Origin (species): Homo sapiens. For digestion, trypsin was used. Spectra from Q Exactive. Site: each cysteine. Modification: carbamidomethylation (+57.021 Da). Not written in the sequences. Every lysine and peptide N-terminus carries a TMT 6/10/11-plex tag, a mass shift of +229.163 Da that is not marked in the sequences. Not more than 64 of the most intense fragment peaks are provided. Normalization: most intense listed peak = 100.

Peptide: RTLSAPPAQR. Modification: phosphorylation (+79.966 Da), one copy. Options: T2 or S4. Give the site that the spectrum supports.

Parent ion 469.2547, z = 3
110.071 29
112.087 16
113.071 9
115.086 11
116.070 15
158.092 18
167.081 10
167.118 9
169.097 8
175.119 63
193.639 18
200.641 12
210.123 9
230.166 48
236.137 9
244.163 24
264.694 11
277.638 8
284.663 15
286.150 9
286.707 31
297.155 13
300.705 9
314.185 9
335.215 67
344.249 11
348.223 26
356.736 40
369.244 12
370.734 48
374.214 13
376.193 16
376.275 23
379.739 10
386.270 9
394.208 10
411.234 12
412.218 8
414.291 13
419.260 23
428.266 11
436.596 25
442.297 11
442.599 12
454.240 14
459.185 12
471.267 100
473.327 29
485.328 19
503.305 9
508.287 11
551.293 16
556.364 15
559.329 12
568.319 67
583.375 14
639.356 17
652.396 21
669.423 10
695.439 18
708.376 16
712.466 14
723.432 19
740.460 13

The modification must be on S4, not on T2, to fit b2^2 at 244.163 and b3^2 at 300.705. So it is S4: RTLS[Phospho]APPAQR.

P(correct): 99%
Fragment ions: 175.12: y1, 374.21: y3, 471.27: y4, 236.14: y4^2, 568.32: y5, 284.66: y5^2, 639.36: y6, 386.27: b1, 193.64: b1^2, 244.16: b2^2, 300.71: b3^2, 158.09: y1-17, 286.15: y2-17, 454.24: y4-17, 551.29: y5-17, 708.38: y7-98, 411.23: y8-98^2, 583.38: b3-17, 669.42: b4-98, 335.22: b4-98^2, 740.46: b5-98, 370.73: b5-98^2, 419.26: b6-98^2, 503.31: b8-98^2, 436.60: p-98^3, 169.10: internal AP, 297.16: internal PAQ, 394.21: internal PPAQ, 112.09: immonium R-17